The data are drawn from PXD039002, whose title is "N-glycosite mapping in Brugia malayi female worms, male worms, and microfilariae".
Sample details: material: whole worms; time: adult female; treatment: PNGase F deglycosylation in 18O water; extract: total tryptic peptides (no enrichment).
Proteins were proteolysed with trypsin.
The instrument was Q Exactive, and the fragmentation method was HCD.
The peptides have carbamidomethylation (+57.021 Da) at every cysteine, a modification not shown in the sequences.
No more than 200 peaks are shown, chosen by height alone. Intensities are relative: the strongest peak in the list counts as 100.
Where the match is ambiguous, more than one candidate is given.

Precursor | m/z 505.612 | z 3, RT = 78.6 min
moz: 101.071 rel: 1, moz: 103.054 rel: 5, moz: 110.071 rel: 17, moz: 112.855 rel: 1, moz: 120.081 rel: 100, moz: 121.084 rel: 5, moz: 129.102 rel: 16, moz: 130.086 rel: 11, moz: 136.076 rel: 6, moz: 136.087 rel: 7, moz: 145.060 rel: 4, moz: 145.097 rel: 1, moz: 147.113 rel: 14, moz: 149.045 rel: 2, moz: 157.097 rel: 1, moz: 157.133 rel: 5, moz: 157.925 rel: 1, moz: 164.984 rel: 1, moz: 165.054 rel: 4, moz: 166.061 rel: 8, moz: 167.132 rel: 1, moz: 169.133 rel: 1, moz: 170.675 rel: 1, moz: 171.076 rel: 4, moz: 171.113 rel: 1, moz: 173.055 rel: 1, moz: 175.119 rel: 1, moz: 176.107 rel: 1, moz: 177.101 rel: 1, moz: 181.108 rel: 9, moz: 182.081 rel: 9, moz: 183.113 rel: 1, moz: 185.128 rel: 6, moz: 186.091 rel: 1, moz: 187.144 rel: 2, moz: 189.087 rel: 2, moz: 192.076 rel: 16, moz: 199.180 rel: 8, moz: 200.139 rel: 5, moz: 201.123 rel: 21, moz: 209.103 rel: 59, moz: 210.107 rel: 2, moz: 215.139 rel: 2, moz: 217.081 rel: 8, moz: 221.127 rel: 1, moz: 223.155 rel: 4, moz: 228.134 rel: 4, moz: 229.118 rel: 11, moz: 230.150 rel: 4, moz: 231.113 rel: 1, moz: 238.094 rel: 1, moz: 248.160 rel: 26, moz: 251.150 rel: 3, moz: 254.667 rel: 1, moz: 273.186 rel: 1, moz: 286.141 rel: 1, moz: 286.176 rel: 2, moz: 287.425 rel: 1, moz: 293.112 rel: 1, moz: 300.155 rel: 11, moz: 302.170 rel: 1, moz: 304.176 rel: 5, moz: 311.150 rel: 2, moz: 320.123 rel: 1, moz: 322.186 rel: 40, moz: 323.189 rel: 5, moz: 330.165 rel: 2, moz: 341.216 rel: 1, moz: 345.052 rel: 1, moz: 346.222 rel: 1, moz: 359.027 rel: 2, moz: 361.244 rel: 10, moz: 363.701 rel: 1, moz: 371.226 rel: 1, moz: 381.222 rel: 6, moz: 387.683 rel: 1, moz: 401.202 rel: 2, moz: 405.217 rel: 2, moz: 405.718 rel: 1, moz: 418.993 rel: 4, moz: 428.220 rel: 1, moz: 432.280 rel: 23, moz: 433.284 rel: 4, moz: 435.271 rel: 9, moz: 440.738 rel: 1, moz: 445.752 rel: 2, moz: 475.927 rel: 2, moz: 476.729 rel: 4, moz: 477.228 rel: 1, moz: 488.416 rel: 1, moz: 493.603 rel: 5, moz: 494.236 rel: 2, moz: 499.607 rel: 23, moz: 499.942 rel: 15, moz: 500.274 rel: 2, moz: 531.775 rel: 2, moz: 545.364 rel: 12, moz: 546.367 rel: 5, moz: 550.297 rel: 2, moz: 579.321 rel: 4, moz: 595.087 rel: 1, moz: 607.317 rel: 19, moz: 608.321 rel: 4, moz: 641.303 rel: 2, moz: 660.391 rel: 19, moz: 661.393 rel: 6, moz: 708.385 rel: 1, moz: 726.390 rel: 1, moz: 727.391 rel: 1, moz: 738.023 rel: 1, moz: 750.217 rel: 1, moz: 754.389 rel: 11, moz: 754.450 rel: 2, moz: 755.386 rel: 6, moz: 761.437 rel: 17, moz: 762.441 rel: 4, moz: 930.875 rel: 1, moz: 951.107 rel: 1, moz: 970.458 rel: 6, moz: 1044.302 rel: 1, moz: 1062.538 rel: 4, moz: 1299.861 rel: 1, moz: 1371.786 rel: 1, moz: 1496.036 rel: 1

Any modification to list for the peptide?
Yes, it has deamidation on N5.

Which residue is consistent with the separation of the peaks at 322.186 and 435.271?
The observed gap, 113.085, agrees with the residue mass of leucine or isoleucine (L/I), 113.084.

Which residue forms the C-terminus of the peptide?
K (lysine).

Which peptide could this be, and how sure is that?
AHLIN(+0.98)GFTDIALTK (confident)

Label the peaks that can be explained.
120.081 (F immonium), 209.103 (b2), 322.186 (b3), 248.160 (y2), 499.607 (parent-H2O 3+), 432.280 (y4), 201.123 (internal IN(+0.98)-CO), 607.317 (b6), 660.391 (y6), 110.071 (H immonium), 761.437 (y7), 129.102 (y1-H2O), 499.942 (parent-H2O 3+ isotope), 147.113 (y1), 545.364 (y5), 300.155 (internal DIA), 130.086 (y1-NH3), 754.389 (b7), 229.118 (internal IN(+0.98)), 361.244 (y3), 181.108 (a2), 435.271 (b4), 217.081 (internal TD), 381.222 (y7 2+), 661.393 (y6 isotope), 970.458 (b9), 185.128 (internal IA), 755.386 (b7 isotope), 546.367 (y5 isotope), 323.189 (b3 isotope), 121.084 (F immonium isotope), 304.176 (b3-H2O), 157.133 (internal IA-CO), 223.155 (internal HL-CO), 145.060 (internal N(+0.98)G-CO), 476.729 (b9-H2O 2+), 230.150 (y2-H2O), 608.321 (b6 isotope), 433.284 (y4 isotope), 579.321 (a6), 1062.538 (y10-H2O), 762.441 (y7 isotope), 251.150 (internal HL), 531.775 (y10-H2O 2+), 401.202 (internal TDIA), 330.165 (internal TDI), 445.752 (y8-H2O 2+), 215.139 (internal LT), 187.144 (internal LT-CO), 210.107 (b2 isotope), 550.297 (b5), 286.176 (internal ALT), 189.087 (internal TD-CO), 500.274 (parent-H2O 3+ 2nd isotope), 428.220 (b8 2+), 726.390 (a7), 173.055 (internal N(+0.98)G), 286.141 (internal IN(+0.98)G), 477.228 (b9-H2O 2+ isotope), 273.186 (y5 2+), 320.123 (internal N(+0.98)GF)

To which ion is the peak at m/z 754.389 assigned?
What appears at m/z 754.389 is b7, namely the first 7 residues (AHLINGF), charge 1+.

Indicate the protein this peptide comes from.
Adenylosuccinate synthetase (Bm1_50695, A8QE42), residues 327 to 340 (not unique: other genes encoding it, 1).